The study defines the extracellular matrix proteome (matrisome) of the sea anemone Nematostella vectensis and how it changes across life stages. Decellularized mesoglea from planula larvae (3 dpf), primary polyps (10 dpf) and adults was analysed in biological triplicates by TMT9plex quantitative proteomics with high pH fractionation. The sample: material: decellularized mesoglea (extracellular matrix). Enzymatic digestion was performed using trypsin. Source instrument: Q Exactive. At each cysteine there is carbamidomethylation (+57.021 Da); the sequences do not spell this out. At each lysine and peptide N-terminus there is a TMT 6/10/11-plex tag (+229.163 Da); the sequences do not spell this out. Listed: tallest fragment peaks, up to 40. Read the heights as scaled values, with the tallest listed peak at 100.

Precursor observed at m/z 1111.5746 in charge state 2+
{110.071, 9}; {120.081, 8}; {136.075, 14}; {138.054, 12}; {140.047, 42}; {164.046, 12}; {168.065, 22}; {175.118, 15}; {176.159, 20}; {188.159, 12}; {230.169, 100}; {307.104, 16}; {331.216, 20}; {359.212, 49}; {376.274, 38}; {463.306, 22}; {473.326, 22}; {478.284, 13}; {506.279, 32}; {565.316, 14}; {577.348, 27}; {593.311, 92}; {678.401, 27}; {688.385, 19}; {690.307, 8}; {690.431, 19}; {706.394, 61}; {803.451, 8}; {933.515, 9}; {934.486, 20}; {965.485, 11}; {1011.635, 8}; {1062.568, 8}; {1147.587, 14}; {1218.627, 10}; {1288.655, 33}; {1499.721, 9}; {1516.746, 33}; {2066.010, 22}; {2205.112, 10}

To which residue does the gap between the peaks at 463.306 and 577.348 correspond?
The distance between the peaks is 114.042, which fits the residue mass of asparagine (N), 114.043.

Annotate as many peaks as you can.
376.274 y1 +K | 463.306 y2 +S | 577.348 y3 +N | 690.431 y4 +L | 933.515 y6 +NE | 1062.568 y7 +E | 1288.655 y9 +PE | 1516.746 y11 +PM | 359.212 b1 +E | 506.279 b2 +F | 593.311 b3 +S | 706.394 b4 +L | 803.451 b5 +P | 934.486 b6 +M | 1499.721 y11-NH3 | 688.385 b4-H2O | 331.216 a1 | 478.284 a2 | 565.316 a3 | 678.401 a4 | 120.081 immonium F | 230.169 cleaved tag

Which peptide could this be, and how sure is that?
EFSLPMPEENELNSK - secure

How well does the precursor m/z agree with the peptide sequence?
The calculated value is m/z 1111.5744, and the resulting error is +0.2 ppm.

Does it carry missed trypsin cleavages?
Missed sites: 0.

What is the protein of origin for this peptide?
Uncharacterized protein (NEMVEDRAFT_v1g247373, A7STU3), residues 35 to 49.